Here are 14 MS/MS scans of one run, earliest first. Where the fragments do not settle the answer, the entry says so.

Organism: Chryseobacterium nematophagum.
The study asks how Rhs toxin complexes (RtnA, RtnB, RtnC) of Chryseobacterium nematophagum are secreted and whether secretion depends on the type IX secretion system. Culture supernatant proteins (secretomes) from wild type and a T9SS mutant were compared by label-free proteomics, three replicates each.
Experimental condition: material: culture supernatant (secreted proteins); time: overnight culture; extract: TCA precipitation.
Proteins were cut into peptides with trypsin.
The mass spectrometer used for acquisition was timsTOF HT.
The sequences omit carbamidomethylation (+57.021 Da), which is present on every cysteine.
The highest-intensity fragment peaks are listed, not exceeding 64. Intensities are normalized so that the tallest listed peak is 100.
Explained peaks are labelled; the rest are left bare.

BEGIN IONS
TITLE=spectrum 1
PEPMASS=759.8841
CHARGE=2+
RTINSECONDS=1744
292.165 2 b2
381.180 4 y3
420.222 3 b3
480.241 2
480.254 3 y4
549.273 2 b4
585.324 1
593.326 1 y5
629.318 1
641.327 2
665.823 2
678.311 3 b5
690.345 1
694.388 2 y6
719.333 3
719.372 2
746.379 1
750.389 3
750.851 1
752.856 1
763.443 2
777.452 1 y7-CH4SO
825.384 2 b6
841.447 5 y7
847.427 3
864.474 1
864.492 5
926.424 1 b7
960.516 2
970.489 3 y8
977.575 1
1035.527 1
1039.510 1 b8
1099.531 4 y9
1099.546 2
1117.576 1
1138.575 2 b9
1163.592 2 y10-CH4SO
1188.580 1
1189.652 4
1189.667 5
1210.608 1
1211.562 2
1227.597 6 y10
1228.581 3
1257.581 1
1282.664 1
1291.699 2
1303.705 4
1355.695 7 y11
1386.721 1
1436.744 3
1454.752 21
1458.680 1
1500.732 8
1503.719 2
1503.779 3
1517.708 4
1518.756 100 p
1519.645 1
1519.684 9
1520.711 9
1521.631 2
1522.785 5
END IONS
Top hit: YKQEEFTIVSM[+15.9949]K (prob. 99%)
Modified residues: oxidation on M11
Calculated monoisotopic mass: 1517.7436 Da
Protein: Aspartate-semialdehyde dehydrogenase (asd, A0A3M7TC53)
Taxon: Chryseobacterium nematophagum
Neutral mass: 1517.754 Da

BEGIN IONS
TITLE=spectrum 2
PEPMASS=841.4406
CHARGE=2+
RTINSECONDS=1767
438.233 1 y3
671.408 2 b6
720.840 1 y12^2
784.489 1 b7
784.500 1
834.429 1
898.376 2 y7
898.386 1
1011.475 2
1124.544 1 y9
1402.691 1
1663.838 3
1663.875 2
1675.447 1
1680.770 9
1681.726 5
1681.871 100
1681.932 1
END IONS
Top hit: KLQTSLISEEDYQK (prob. 90%)
Modified residues: none
Calculated monoisotopic mass: 1680.8570 Da
Neutral mass: 1680.867 Da

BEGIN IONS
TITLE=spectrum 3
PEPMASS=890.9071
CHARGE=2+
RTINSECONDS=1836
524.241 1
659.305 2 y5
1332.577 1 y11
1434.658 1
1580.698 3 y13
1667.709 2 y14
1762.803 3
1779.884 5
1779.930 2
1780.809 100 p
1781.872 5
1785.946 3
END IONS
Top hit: ISFTSEADRDYYEGK (prob. 90%)
Modified residues: none
Calculated monoisotopic mass: 1779.7952 Da
Neutral mass: 1779.800 Da

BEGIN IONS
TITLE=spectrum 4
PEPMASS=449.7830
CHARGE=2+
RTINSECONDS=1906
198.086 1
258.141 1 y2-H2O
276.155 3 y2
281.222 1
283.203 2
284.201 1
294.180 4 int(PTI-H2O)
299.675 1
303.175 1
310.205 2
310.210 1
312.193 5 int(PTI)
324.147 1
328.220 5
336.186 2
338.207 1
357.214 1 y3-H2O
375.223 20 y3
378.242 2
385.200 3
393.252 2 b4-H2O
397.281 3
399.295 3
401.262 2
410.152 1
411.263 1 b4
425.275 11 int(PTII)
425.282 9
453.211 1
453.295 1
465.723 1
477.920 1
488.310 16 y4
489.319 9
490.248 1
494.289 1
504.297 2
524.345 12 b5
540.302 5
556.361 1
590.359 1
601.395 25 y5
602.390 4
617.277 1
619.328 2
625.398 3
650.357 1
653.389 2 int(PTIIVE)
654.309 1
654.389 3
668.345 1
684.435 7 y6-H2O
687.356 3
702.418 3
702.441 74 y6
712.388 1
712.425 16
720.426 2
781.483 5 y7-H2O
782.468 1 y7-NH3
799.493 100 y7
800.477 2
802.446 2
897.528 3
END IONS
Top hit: VPTIIVEK (prob. 99%)
Modified residues: none
Calculated monoisotopic mass: 897.5535 Da
Neutral mass: 897.551 Da

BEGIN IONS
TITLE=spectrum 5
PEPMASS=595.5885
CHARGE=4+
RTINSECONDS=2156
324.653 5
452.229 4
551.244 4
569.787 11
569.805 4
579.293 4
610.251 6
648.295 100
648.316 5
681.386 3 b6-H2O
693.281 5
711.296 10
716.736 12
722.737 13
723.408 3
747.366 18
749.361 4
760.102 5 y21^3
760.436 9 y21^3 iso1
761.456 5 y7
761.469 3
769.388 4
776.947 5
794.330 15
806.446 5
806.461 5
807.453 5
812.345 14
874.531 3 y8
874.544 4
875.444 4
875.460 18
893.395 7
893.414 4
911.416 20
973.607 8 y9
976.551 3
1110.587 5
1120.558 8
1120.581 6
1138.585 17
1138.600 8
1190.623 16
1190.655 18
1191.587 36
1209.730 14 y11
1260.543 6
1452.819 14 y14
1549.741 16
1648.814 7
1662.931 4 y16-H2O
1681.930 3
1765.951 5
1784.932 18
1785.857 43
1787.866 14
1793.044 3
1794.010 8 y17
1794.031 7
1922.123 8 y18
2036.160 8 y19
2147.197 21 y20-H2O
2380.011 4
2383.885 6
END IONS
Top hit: TLENKLEVGADVHVLSTQGLKK (prob. 90%)
Modified residues: none
Calculated monoisotopic mass: 2378.3169 Da
Neutral mass: 2378.325 Da

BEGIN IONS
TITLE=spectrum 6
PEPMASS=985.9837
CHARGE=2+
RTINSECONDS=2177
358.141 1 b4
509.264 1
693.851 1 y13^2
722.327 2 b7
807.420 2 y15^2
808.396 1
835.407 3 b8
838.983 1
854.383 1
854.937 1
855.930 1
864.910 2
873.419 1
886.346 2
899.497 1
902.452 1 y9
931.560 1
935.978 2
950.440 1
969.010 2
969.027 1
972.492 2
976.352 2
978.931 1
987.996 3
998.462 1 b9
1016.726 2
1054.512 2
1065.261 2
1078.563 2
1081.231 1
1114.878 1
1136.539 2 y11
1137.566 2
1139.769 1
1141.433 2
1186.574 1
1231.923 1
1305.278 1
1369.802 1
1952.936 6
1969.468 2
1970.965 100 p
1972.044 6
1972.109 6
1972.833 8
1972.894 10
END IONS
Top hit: GGNENIHLYAADIDGGNLK (prob. 90%)
Modified residues: none
Calculated monoisotopic mass: 1969.9494 Da
Neutral mass: 1969.953 Da

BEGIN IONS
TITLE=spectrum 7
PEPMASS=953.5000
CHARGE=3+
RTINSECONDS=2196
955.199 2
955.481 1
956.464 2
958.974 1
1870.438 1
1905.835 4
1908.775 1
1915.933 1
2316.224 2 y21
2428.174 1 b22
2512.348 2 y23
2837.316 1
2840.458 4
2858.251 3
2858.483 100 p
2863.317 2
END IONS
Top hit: MNTPVHTENQAGTYTLKDIVVDGVKK (prob. 60%)
Neutral mass: 2857.478 Da

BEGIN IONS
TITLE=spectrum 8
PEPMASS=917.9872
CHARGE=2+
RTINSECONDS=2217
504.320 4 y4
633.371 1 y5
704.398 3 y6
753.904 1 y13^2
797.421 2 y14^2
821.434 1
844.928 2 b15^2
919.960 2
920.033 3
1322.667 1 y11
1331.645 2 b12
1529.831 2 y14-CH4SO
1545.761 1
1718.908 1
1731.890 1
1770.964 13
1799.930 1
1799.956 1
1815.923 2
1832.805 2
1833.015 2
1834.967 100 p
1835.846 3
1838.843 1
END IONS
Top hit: LQSAIEM[+15.9949]DKVAEPFIK (prob. 90%)
Modified residues: oxidation on M7
Calculated monoisotopic mass: 1833.9546 Da
Protein: Uridylate kinase (pyrH, A0A3M7TFI6)
Taxon: Chryseobacterium nematophagum
Neutral mass: 1833.960 Da

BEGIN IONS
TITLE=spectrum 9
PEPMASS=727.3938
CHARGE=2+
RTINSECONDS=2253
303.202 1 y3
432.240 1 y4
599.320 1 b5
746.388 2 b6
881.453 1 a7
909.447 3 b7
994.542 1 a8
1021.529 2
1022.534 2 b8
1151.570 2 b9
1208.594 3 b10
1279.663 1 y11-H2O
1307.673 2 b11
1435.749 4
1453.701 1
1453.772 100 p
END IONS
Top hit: RALEEFYIEGVK (prob. 99%)
Modified residues: none
Calculated monoisotopic mass: 1452.7613 Da
Protein: Biotin carboxylase (accC, A0A3M7L812)
Taxon: Chryseobacterium nematophagum
Neutral mass: 1452.773 Da

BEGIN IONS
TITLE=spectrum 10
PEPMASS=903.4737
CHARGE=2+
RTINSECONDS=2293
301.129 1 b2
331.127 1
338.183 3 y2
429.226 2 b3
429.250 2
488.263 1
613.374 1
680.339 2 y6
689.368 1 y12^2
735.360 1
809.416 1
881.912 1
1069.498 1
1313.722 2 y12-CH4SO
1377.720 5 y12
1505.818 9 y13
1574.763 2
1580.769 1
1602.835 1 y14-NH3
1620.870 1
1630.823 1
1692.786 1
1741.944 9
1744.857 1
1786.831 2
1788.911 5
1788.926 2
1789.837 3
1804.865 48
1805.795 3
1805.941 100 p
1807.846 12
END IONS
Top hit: WNKPIM[+15.9949]IVQGGIDYR (prob. 90%)
Modified residues: oxidation on M6
Calculated monoisotopic mass: 1804.9294 Da
Protein: S9 family peptidase (D1632_08400, A0A3M7LCC1)
Taxon: Chryseobacterium nematophagum
Neutral mass: 1804.933 Da

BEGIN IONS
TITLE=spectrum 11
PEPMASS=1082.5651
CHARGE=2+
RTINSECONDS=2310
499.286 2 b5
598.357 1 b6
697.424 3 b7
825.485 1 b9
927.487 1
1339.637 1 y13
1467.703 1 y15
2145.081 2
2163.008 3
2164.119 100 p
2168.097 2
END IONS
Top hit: GKDVVVVGAGDTAAEEATYLAK (prob. 60%)
Neutral mass: 2163.116 Da

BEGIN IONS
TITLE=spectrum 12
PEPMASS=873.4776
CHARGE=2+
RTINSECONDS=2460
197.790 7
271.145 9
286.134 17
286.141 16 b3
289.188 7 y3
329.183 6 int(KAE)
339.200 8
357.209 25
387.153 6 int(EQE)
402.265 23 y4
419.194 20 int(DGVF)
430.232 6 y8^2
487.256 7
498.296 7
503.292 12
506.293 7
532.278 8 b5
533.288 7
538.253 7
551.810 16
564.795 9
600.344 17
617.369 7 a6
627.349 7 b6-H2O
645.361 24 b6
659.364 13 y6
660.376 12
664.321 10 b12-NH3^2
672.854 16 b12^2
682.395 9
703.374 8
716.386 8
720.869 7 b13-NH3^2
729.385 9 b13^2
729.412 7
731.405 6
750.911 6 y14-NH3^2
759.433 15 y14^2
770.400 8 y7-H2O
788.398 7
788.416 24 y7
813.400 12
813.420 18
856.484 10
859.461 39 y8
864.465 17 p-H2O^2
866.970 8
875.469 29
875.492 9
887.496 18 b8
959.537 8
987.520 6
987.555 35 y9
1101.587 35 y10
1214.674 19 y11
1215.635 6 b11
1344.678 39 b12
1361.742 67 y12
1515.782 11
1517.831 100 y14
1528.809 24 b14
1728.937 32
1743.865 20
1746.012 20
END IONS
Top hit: LDGVFLNKAEQEIAAK (prob. 99%)
Modified residues: none
Calculated monoisotopic mass: 1744.9359 Da
Protein: DNA topoisomerase 1 (topA, A0A3M7LCM6)
Taxon: Chryseobacterium nematophagum
Neutral mass: 1744.941 Da

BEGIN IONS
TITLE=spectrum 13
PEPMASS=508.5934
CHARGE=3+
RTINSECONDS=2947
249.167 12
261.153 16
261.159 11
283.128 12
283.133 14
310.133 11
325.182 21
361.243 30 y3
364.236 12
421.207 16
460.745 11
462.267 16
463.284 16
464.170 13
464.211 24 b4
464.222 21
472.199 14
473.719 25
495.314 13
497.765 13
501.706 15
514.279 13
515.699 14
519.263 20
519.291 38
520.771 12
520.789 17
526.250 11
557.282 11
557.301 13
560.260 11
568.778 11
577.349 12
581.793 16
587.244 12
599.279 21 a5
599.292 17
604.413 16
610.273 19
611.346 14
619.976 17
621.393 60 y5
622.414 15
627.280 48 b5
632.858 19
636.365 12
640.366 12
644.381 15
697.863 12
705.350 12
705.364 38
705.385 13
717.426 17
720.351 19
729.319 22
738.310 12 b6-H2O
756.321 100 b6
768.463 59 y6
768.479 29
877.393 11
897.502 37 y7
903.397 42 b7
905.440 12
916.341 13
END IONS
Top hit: KGDYYEFLFLTK (prob. 90%)
Modified residues: none
Calculated monoisotopic mass: 1522.7708 Da
Neutral mass: 1522.758 Da

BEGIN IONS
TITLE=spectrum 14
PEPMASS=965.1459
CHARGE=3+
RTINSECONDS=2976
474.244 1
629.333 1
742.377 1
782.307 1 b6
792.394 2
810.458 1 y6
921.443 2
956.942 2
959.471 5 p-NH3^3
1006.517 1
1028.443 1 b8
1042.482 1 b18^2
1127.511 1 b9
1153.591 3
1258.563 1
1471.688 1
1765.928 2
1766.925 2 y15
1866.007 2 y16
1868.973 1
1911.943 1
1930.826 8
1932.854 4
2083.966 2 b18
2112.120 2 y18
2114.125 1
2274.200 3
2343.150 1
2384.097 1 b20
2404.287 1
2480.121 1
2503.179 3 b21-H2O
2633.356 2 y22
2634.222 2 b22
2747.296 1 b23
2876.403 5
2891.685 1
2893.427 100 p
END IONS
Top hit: MEDDKYFVVVNASNIDKDWNHILK (prob. 90%)
Modified residues: none
Calculated monoisotopic mass: 2892.4116 Da
Protein: Aminomethyltransferase (gcvT, A0A3M7LE30)
Taxon: Chryseobacterium nematophagum
Neutral mass: 2892.416 Da